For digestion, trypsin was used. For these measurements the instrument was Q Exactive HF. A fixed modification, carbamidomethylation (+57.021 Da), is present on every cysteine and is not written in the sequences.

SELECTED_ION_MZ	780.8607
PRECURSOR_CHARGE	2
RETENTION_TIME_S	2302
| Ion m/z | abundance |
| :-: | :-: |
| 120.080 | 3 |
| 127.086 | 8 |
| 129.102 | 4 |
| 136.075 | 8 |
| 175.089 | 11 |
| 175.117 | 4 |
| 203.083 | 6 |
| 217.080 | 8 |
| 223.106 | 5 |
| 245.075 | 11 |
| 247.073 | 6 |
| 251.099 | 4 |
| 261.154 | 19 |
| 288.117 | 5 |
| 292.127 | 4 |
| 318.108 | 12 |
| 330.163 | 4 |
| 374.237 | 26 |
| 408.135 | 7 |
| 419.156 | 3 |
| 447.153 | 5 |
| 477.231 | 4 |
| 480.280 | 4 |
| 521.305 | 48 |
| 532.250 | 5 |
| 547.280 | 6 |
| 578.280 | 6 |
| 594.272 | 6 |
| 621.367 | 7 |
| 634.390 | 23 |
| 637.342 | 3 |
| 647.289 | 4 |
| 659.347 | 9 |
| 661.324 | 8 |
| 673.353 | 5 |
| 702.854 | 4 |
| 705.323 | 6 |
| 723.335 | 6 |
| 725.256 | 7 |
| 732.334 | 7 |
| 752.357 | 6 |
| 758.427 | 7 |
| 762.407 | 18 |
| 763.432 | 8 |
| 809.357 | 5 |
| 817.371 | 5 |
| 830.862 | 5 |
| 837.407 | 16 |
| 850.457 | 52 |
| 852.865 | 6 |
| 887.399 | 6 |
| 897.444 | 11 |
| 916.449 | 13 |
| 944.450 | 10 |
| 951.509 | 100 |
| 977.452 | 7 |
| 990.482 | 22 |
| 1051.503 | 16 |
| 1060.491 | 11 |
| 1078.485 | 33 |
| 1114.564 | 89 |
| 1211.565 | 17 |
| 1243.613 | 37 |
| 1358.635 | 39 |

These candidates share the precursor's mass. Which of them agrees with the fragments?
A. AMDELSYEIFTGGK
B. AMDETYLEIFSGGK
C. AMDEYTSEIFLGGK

It's C: AMDEYTSEIFLGGK. Compare the matched b and y ions: 7 for A, 8 for B and 13 for C.

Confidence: very high, 99%
Fragment assignments: imm F (120.080) | y1-18 (129.102) | imm Y (136.075) | a2 (175.089) | b2 (203.083) | internal SE (217.080) | internal DE (245.075) | internal MD (247.073) | y3 (261.154) | b3 (318.108) | internal SEI (330.163) | y4 (374.237) | internal DEY (408.135) | a4 (419.156) | b4 (447.153) | internal SEIF (477.231) | y5 (521.305) | y6 (634.390) | y7 (763.432) | y8 (850.457) | y9 (951.509) | y10 (1114.564) | y11 (1243.613) | y12 (1358.635)